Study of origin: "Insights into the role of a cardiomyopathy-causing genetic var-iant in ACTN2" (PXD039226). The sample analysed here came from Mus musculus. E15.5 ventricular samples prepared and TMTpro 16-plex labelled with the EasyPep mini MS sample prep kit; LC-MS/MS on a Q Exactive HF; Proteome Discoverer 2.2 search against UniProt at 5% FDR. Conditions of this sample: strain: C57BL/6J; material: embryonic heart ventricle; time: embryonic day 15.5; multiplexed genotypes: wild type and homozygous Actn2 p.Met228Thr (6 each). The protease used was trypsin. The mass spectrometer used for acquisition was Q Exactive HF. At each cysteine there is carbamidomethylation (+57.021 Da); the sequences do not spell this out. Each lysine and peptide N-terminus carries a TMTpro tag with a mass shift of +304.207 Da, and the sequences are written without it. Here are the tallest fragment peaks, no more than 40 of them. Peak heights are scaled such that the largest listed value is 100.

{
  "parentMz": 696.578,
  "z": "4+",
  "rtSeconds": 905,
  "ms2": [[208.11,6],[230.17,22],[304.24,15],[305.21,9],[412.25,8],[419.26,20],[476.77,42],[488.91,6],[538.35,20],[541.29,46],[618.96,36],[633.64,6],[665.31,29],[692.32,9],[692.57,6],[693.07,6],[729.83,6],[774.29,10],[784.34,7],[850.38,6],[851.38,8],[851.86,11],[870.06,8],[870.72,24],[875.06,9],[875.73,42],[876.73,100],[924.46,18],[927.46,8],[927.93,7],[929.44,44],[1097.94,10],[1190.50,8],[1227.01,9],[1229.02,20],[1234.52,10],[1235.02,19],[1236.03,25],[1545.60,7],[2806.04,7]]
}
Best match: NHSGNDERDEEDEERESK [probable, 90%]
Chemical formula: C98[13C]14H177N31[15N]4O47
Theoretical neutral mass: 2782.2887 Da
Share of listed intensity explained: 41%
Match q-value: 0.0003
Precursor neutral mass: 2782.283 Da
Ions assigned:
y6²⁺: 541.29
b6: 929.44
y5²⁺: 476.77
y12³⁺: 618.96
b9²⁺: 665.31
b1: 419.26
y2: 538.35
b12²⁺: 851.86
intact tag: 305.21
parent-NH3⁴⁺: 692.32
y4²⁺: 412.25
y12²⁺: 927.93
b10²⁺: 729.83
parent-NH3⁴⁺+i: 692.57